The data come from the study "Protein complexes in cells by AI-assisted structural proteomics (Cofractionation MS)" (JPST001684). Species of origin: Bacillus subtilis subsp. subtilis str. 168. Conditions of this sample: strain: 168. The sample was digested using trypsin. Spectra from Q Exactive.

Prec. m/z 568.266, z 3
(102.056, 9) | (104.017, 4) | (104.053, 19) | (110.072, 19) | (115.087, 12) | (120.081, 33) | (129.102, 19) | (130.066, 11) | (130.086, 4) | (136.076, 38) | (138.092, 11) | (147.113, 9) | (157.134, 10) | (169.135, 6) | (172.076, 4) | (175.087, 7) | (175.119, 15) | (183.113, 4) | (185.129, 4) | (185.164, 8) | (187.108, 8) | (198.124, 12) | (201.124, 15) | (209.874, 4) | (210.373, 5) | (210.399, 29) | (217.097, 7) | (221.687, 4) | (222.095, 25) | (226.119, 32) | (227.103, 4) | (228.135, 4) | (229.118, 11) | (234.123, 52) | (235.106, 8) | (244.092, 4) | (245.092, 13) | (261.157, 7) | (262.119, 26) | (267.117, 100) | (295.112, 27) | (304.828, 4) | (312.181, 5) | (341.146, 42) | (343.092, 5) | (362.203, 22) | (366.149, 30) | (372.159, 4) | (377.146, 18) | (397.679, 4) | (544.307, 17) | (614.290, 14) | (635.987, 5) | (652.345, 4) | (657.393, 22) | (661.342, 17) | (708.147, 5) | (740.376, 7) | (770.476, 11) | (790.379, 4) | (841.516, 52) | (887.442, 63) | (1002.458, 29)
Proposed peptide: NFDVPQDPESYVHR
Reliability: very strong
Formula: C75H107N21O25; Explained intensity: 39%; Source protein: DEAD-box ATP-dependent RNA helicase CshA (cshA, P96614); Residues: 315-328; Species: Bacillus subtilis; Precursor neutral mass: 1701.776 Da; Peptide ends: one end was not made by the enzyme; Residues the ladder does not order: N1-F2, P5-Q6, S10-V12
Fragment ions: y1 +R = 175.119; y2 +H = 312.181; y5 +SYV = 661.342; y6 +E = 790.379; y7 +P = 887.442; y8 +D = 1002.458; y10^2+ +PQ = 614.290; b2 +NF = 262.119; b3 +D = 377.146; b2-17 = 245.092; a2 = 234.123; PQD internal = 341.146; immonium E = 102.056; immonium H = 110.072; immonium F = 120.081; immonium Y = 136.076